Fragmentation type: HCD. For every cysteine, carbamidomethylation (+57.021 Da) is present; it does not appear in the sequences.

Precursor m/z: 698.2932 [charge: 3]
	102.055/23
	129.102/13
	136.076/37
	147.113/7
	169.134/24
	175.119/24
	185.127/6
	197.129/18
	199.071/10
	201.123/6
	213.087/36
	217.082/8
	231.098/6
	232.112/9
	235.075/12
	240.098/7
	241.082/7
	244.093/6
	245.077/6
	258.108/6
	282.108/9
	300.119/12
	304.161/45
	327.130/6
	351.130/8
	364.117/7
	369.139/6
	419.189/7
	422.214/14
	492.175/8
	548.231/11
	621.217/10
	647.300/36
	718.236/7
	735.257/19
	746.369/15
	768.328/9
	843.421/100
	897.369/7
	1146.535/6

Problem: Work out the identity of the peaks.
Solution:
mz,ion
175.119,y1 +R
304.161,y2 +E
419.189,y3 +D
548.231,y4 +E
647.300,y5 +V
746.369,y6 +V
843.421,y7 +P
422.214,y7^2
1146.535,y10 +SSE
235.075,b2 +M(ox)S
364.117,b3 +E
492.175,b4 +Q
621.217,b5 +E
735.257,b6 +N
300.119,b3-CH4SO
718.236,b6-NH3
169.134,PV-CO internal
197.129,PV internal
199.071,SE-H2O internal
213.087,PD internal
217.082,SE internal
240.098,EQ-H2O internal
244.093,EN internal
245.077,ED internal
258.108,EQ internal
327.130,NPD internal
102.055,imm(E)

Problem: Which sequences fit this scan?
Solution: M(ox)SEQENPDSSEPVVEDER (0.99)

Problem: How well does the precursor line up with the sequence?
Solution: The calculated m/z is 698.2919, so the error is +1.9 ppm.

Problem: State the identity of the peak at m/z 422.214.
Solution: You are looking at y7^2 at m/z 422.214, which corresponds to the last 7 residues (PVVEDER), charge 2+.